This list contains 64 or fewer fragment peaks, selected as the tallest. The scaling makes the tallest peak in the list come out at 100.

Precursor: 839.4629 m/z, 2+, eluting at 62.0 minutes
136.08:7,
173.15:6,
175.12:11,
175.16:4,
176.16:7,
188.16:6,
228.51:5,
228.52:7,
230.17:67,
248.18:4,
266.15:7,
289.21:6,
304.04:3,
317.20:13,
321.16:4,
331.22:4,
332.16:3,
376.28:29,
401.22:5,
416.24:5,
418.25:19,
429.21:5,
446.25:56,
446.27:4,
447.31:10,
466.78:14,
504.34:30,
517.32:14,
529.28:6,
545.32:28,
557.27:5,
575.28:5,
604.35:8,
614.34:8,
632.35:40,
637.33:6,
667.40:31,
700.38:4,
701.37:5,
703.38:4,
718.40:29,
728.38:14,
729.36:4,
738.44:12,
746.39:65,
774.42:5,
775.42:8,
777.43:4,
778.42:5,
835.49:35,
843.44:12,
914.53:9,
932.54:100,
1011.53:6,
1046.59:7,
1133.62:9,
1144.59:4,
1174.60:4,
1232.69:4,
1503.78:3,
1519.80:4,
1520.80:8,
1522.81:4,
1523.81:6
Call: (+229.16)-SEVSNPPAYGAK(+229.16)
Confidence in the match: firm, 99%
Close rivals: none
Chemical formula: C69[13C]8H122N16[15N]2O23 | Monoisotopic mass: 1676.9139 Da | Precursor mass error: -1.6 ppm | Bond coverage: 11 of 11 | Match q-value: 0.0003 | Source protein: Aspartate aminotransferase, cytoplasmic (AAT2, P23542) | Protein's organism: Saccharomyces cerevisiae | Precursor neutral mass: 1676.911 Da | Order not fixed by the main ion series: none
Ion assignments:
376.28 y1
447.31 y2
504.34 y3
667.40 y4
738.44 y5
835.49 y6
418.25 y6^2+
932.54 y7
466.78 y7^2+
1046.59 y8
1133.62 y9
1232.69 y10
317.20 b1
446.25 b2
545.32 b3
632.35 b4
746.39 b5
843.44 b6
1011.53 b8
1174.60 b9
614.34 b4-H2O
728.38 b5-H2O
729.36 b5-NH3
289.21 a1
517.32 a3
604.35 a4
718.40 a5
266.15 int. PPA
332.16 int. PAY
429.21 int. PPAY
557.27 int. PPAYGA
136.08 Imm-Y
230.17 intact tag

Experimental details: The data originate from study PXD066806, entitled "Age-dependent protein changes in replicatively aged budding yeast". The sample is from Saccharomyces cerevisiae. Sample conditions: strain: BY4743 (diploid); material: isolated nuclei. The proteins underwent trypsin digestion. Mass spectrometer used: Q Exactive.